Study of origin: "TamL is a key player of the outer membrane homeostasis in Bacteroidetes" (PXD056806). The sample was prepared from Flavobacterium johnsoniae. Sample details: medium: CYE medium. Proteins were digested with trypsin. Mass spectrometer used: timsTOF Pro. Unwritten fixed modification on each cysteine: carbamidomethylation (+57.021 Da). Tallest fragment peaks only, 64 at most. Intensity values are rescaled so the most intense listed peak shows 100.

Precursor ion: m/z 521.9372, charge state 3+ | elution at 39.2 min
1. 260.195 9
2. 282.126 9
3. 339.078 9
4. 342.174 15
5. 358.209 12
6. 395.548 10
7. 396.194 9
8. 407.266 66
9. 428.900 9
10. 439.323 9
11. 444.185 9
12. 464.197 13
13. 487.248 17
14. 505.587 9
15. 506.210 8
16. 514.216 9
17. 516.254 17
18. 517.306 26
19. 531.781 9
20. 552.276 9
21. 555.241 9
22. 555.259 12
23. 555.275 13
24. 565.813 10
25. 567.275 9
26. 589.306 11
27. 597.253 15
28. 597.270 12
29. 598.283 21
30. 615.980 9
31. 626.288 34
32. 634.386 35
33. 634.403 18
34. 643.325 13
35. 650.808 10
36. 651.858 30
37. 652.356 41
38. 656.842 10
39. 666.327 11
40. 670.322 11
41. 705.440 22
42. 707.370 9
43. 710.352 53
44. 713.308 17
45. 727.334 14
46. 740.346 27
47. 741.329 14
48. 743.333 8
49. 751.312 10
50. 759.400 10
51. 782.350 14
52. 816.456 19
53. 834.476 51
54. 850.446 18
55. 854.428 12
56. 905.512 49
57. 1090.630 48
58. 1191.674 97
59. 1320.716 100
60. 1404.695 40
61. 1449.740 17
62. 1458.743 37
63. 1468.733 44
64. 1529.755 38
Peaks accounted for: 260.20 y2, 358.21 internal TGKA, 407.27 y3, 514.22 b10-NH3++, 516.25 prec-NH3+++, 517.31 y9++, 634.39 y5, 651.86 y12-H2O++, 652.36 y12-NH3++, 705.44 y6, 713.31 b7-NH3, 816.46 y7-H2O, 834.48 y7, 905.51 y8, 1090.63 y10, 1191.67 y11, 1320.72 y12, 1449.74 y13
Potential peptides:
1. NEETGKAEANIFIK	99%
Mods: none; Monoisotopic mass: 1562.7940 Da; Error: -2.7 ppm; Matched intensity: 48%; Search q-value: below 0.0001; Protein: TonB-dependent Receptor Plug Domain (SAMN05444388_101504, A0A1M5GPF1); Protein's organism: Flavobacterium johnsoniae; Observed mass: 1562.790 Da; Residues the ladder does not order: N10-I11, I13-K14